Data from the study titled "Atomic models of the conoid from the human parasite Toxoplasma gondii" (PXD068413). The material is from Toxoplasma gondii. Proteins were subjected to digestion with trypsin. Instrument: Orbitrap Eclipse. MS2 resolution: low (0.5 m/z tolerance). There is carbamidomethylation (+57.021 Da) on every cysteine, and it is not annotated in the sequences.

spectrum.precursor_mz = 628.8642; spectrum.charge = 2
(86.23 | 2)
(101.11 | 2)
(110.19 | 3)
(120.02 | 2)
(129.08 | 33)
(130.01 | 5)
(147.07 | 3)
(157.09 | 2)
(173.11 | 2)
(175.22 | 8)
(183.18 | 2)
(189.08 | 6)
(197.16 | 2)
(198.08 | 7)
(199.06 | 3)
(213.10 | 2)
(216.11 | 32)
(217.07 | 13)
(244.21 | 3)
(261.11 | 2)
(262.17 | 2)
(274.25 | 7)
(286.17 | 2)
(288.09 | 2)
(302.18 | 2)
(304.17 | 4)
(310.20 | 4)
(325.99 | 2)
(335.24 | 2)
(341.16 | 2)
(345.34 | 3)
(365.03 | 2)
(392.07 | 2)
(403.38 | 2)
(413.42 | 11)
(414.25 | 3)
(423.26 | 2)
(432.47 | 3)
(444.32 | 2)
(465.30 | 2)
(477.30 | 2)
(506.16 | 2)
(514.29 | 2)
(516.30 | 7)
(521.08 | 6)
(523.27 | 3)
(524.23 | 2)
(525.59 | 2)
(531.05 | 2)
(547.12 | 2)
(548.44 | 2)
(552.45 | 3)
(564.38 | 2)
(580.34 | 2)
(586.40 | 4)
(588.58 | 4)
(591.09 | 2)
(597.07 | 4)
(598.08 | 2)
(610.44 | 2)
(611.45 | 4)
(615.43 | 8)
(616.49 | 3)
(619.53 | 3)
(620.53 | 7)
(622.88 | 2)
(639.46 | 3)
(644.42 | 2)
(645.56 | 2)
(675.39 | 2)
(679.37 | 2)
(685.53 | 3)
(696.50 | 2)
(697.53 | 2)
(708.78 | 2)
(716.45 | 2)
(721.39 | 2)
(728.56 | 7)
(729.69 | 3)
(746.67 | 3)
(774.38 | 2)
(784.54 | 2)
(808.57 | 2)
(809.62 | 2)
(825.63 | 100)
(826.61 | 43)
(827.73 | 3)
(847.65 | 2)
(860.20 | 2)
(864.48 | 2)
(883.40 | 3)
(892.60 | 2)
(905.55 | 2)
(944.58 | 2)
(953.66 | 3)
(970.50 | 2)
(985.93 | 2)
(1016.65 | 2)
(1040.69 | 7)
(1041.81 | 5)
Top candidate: SESKPLVLEVR
ID confidence: 99%
Close rivals: n/a
Mods: none
Calculated mass: 1255.7136 Da
Explained intensity: 45%
From protein: Uncharacterized protein (TGME49_248740, S8G0I2)
Position in protein: 42-52
Taxon: Toxoplasma gondii
Neutral mass: 1255.714 Da
Residues whose order the peaks leave open: S1-E2
Ions assigned:
86.23,immonium L/I
175.22,y1
189.08,a2
274.25,y2
286.17,b3-H2O
304.17,b3
403.38,y3
413.42,y7++
516.30,y4
615.43,y5
616.49,y5 13C
728.56,y6
729.69,y6 13C
808.57,y7-NH3
825.63,y7
826.61,y7 13C
953.66,y8
1040.69,y9
1041.81,y9 13C